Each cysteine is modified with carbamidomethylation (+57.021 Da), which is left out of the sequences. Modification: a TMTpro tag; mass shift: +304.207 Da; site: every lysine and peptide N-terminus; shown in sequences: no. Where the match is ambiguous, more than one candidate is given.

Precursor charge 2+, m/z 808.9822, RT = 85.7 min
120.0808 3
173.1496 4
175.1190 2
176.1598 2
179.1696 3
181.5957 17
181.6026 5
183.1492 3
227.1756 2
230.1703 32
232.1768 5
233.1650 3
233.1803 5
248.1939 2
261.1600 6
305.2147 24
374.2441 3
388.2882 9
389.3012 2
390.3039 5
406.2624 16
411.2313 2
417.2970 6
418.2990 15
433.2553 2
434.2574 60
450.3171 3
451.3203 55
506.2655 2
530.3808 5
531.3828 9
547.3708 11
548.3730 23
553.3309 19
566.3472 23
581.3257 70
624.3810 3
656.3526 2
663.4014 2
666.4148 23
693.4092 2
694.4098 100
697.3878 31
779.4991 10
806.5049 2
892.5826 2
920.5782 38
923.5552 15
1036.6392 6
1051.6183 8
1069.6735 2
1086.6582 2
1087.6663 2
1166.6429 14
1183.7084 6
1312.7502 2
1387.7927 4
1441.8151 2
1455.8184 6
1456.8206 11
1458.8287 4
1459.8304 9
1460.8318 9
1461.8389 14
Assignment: EFLILMDK [99%]
PTMs: only the fixed ones
Calculated mass: 1615.9504 Da
Matched intensity: 67%
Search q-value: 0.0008
Protein: Cytochrome P450 2C29 (Cyp2c29, Q64458)
Protein's organism: Mus musculus
Precursor neutral mass: 1615.950 Da
Fragment matches: imm F 120.0808, int(LI) 227.1756, int(FL-CO) 233.1650, int(FL) 261.1600, tag ion 305.2147, int(FLI) 374.2441, a1 406.2624, b1 434.2574, y1 451.3203, a2 553.3309, y2 566.3472, b2 581.3257, a3 666.4148, b3 694.4098, y3 697.3878, a5 892.5826, b5 920.5782, y5 923.5552, y6 1036.6392, b6 1051.6183, b7 1166.6429, y7 1183.7084

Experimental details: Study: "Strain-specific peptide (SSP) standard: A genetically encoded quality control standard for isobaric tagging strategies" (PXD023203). The sample material stems from Mus musculus. Experimental condition: material: liver; mixed channels: liver from 8 mouse strains (129S1/SvImJ, A/J, C57BL/6J, CAST/EiJ, NOD/ShiLtJ, NZO/HlLtJ, PWK/PhJ, WSB/EiJ). Protease used: trypsin. Precursors were fragmented using HCD; instrument: Orbitrap Eclipse.